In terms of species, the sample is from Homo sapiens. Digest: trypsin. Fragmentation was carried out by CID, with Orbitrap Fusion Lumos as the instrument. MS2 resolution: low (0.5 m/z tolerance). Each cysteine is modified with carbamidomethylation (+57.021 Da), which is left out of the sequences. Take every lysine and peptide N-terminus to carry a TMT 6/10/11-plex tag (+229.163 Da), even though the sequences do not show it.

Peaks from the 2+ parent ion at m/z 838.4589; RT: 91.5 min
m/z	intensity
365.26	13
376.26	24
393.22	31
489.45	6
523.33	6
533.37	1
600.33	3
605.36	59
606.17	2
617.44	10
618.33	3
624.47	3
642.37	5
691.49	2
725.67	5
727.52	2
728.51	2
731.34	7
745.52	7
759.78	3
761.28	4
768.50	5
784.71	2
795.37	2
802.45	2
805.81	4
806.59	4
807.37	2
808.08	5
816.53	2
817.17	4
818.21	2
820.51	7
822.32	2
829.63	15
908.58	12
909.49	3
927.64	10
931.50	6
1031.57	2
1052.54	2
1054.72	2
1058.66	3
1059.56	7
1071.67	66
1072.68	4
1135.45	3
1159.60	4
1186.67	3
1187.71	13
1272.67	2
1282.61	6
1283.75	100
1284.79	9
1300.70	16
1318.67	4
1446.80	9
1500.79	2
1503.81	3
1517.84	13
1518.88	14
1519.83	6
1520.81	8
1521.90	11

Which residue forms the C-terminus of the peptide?
Residue: lysine (K).

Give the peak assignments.
376.26 → y1 +K
489.45 → y2 +I
617.44 → y3 +Q
745.52 → y4 +Q
908.58 → y5 +Y
1071.67 → y6 +Y
1186.67 → y7 +D
1283.75 → y8 +P
642.37 → y8²⁺
393.22 → b1 +Y
605.36 → b3 +PD
768.50 → b4 +Y
931.50 → b5 +Y
1059.56 → b6 +Q
1187.71 → b7 +Q
1300.70 → b8 +I
600.33 → y3-NH3
727.52 → y4-H2O
728.51 → y4-NH3
1282.61 → b8-H2O
365.26 → a1
1159.60 → a7
829.63 → precursor-H2O²⁺
606.17 → b3+i
618.33 → y3+i
909.49 → y5+i
1072.68 → y6+i
1284.79 → y8+i

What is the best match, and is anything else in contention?
* YPDYYQQIK [99%]

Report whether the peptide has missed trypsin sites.
Zero missed sites.